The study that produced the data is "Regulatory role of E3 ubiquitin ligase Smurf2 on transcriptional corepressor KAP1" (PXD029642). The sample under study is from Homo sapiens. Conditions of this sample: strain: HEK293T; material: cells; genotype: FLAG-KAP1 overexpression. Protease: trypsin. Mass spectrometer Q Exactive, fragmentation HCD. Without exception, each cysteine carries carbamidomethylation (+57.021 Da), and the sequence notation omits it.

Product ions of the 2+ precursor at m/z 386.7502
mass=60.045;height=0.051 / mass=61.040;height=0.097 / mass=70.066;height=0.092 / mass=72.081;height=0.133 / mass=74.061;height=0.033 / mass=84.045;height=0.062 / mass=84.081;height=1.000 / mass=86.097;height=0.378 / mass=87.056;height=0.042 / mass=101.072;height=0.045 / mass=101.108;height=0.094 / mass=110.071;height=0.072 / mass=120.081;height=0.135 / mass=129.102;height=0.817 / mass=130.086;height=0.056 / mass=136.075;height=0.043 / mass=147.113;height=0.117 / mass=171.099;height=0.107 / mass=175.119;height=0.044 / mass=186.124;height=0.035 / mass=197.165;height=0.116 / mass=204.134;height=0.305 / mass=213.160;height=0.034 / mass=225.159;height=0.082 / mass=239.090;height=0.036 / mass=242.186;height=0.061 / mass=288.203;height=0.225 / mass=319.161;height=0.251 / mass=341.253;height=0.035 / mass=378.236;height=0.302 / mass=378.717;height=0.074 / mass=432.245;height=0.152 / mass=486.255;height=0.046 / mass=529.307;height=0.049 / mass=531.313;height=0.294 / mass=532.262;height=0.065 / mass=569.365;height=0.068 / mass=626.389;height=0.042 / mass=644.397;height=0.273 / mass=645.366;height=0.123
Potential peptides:
#1 KILDVGK - 50%
#2 KLVPSTK - 5%
#3 anything else - 45%
Different peptides fit this precursor.
Neutral mass: 771.486 Da
Labelled peaks, taking the likeliest candidate:
- Imm-K-NH3, 84.081
- y1-H2O, 129.102
- Imm-L/I, 86.097
- y2, 204.134
- prec-NH3++, 378.236
- y5, 531.313
- y6, 644.397
- Imm-V, 72.081
- y1, 147.113
- a1, 101.108
- b2-NH3, 225.159
- b5, 569.365
- b2, 242.186
- y1-NH3, 130.086
- b6, 626.389
- y2-H2O, 186.124